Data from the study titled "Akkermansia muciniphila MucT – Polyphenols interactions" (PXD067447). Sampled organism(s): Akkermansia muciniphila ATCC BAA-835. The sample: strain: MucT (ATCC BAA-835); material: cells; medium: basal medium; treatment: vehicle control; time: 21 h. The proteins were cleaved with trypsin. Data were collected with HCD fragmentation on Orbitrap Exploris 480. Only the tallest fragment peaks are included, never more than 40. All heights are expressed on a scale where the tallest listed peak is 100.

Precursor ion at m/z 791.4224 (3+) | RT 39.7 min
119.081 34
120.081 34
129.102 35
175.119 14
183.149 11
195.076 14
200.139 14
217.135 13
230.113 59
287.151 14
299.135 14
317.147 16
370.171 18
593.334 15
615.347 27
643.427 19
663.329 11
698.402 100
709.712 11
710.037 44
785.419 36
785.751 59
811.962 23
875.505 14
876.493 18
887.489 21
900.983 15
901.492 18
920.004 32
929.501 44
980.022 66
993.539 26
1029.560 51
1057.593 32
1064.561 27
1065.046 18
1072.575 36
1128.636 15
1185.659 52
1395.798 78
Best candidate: QWVTGGGNLWLIGDRGLSVSTR
Certainty: 0.90
Formula: C105H166N32O31
Explained intensity: 28%
Bond coverage: 6 of 21
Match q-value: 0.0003
Species: Akkermansia muciniphila
Measured neutral mass: 2371.245 Da
Identified fragments:
mz,ion
175.119,y1
287.151,a2
785.419,parent-H2O+++
785.751,parent-NH3+++
875.505,y8
900.983,y17++
901.492,y17++ isotope
929.501,y18++
980.022,y19++
1029.560,y20++